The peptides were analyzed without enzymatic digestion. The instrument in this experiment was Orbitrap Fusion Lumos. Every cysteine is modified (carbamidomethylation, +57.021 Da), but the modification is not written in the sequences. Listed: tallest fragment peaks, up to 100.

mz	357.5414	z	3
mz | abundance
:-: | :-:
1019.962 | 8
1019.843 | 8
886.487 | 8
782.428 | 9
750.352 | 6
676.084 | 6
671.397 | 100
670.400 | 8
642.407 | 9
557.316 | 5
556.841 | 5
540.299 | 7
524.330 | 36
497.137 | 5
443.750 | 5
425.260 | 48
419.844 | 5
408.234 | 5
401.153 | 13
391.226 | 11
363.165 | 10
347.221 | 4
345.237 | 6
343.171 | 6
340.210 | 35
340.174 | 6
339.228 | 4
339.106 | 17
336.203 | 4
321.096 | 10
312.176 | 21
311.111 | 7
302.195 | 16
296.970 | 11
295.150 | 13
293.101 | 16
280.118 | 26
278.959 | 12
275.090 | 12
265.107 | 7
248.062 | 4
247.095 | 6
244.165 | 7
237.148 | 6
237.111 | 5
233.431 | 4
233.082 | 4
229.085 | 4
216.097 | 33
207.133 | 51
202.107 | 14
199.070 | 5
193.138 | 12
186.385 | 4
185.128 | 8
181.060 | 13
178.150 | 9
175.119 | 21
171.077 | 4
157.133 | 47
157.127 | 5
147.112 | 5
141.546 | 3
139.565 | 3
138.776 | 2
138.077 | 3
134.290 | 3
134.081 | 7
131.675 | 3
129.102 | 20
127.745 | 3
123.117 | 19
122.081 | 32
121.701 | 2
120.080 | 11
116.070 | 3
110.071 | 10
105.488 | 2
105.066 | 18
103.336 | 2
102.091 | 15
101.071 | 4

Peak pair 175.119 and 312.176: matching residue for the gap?
The peaks are 137.057 apart, matching histidine (H) with residue mass 137.059.

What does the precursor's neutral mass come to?
1069.602 Da, obtained as 3 × (m/z − 1.00728).

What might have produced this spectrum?
1) ALSQFVIHR, 0.99

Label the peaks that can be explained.
671.397	y5
425.260	y3
157.133	a2
524.330	y4
312.176	y2
175.119	y1
295.150	y2-NH3
120.080	F immonium
363.165	internal SQF
110.071	H immonium
782.428	y6-NH3
886.487	y7
185.128	b2
244.165	a3
408.234	y3-NH3
443.750	y7²⁺
336.203	y5²⁺
101.071	Q immonium

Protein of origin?
Probable phospholipid-transporting ATPase IIA (ATP9A, O75110), residues 841 to 849.

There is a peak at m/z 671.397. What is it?
The ion y5 gives the peak at m/z 671.397; it corresponds to the last 5 residues (FVIHR), charge 1+.